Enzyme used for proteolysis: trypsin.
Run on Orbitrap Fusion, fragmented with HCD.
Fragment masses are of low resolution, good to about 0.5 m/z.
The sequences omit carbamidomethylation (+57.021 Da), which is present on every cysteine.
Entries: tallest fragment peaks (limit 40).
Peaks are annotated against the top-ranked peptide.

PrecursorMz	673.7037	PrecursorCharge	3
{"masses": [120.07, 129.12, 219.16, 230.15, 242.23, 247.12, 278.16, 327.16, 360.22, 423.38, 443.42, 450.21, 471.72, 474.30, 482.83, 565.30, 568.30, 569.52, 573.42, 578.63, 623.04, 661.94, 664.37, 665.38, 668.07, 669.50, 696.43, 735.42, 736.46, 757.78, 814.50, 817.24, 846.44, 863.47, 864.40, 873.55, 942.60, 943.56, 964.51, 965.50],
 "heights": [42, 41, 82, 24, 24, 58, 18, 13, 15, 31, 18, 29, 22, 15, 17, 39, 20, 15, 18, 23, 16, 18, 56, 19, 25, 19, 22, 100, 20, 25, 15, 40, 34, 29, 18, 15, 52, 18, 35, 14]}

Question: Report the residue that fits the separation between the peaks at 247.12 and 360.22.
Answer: The step is 113.10; leucine or isoleucine (L/I) has residue mass 113.08 and matches it.

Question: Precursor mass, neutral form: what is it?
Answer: The expression (m/z − 1.00728) × 3 evaluates to 2018.089 Da.

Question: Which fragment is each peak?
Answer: [(735.42, "y7"), (219.16, "a2"), (247.12, "b2"), (664.37, "y6"), (942.60, "b9"), (120.07, "imm. F"), (129.12, "y1-18"), (565.30, "y5"), (964.51, "y9"), (846.44, "y8-17"), (450.21, "y4"), (863.47, "y8"), (471.72, "b9(2+)"), (736.46, "y7+i"), (665.38, "y6+i"), (669.50, "b13-18(2+) or b6-17"), (864.40, "y8+i"), (943.56, "b9+i"), (278.16, "y2"), (443.42, "b8(2+)"), (482.83, "y9(2+)"), (814.50, "b7"), (360.22, "b3"), (965.50, "y9+i")]

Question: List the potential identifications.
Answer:
1. FVLKPTQAGLTQAVDTAMK (prob. 0.99)

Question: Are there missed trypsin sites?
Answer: None were missed.

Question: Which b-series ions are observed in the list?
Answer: b2, b3, b7, b8 and b9.